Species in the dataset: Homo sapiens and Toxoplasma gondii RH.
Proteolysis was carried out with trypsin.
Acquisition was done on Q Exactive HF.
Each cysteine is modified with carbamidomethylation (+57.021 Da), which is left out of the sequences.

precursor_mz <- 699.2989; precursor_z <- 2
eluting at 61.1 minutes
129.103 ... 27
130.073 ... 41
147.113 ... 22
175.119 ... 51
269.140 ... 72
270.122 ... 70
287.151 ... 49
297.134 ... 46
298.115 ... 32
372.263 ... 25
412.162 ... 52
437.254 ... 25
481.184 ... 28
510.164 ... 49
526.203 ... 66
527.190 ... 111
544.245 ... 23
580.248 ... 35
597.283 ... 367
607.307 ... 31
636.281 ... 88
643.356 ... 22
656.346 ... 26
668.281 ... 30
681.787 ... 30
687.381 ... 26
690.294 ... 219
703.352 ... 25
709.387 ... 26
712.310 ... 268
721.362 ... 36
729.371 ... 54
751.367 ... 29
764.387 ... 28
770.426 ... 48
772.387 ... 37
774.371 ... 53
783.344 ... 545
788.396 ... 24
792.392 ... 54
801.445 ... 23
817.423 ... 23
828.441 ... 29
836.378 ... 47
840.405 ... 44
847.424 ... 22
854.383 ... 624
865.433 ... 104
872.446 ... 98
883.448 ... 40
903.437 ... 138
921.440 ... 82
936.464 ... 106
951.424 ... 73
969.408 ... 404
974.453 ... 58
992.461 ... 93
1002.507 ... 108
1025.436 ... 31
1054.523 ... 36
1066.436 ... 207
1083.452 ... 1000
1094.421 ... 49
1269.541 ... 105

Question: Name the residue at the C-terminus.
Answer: Arginine, symbol R.

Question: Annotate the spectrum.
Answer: 175.119 (y1+), 437.254 (y3+), 597.283 (y4+), 712.310 (y5+), 783.344 (y6+), 854.383 (y7+), 969.408 (y8+), 1083.452 (y9+), 1269.541 (y10+), 580.248 (y4-NH3+), 836.378 (y7-H2O+), 1066.436 (y9-NH3+), 297.134 (b2-H2O+), 298.115 (b2-NH3+), 412.162 (b3-NH3+), 526.203 (b4-H2O+), 527.190 (b4-NH3+), 668.281 (b6-H2O+), 287.151 (a2+), 690.294 (precursor-H2O++), 510.164 (int ADCY)

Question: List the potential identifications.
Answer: QWNDAADCYVR
Reliability: firm
Probably mixed in: NHPLSATAEAVVDEEGTPKK, 3+, precursor 698.36. Ions: 147.113 (y1+), 372.263 (y3+), 721.362 (b7+), 921.440 (b9+), 1002.507 (y9+)